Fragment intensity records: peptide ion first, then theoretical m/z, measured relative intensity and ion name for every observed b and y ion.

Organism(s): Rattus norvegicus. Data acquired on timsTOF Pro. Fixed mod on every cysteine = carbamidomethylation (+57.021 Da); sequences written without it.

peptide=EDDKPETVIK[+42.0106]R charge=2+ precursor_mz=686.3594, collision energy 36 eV
    (345.224 27) "y2"
    (360.104 25) "b3"
    (458.309 33) "y3"
    (488.199 42) "b4"
    (557.377 15) "y4"
    (585.251 19) "b5"
    (658.425 17) "y5"
    (714.294 16) "b6"
    (787.467 17) "y6"
    (815.342 15) "b7"
    (884.520 100) "y7"
    (914.410 13) "b8"
    (1012.615 10) "y8"
    (1027.494 8) "b9"
    (1127.642 5) "y9"

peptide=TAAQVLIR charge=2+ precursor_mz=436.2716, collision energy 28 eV
    (401.287 80) "y3"
    (500.355 100) "y4"
    (628.414 38) "y5"
    (699.451 52) "y6"
    (770.488 13) "y7"

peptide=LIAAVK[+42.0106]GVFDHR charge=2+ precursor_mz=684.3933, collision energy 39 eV
    (227.175 91) "b2"
    (298.213 97) "b3"
    (312.178 38) "y2"
    (369.250 44) "b4"
    (427.205 100) "y3"
    (468.318 65) "b5"
    (574.273 58) "y4"
    (673.342 69) "y5"
    (695.445 28) "b7"
    (730.363 51) "y6"
    (900.469 97) "y7"
    (999.537 36) "y8"
    (1070.574 51) "y9"
    (1141.611 39) "y10"
    (1254.695 62) "y11"

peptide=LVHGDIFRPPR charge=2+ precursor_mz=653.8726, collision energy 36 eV
    (350.219 63) "b3"
    (369.224 100) "y3"
    (522.267 60) "b5"
    (635.351 59) "b6"
    (785.478 80) "y6"
    (938.521 77) "b8"
    (957.526 60) "y8"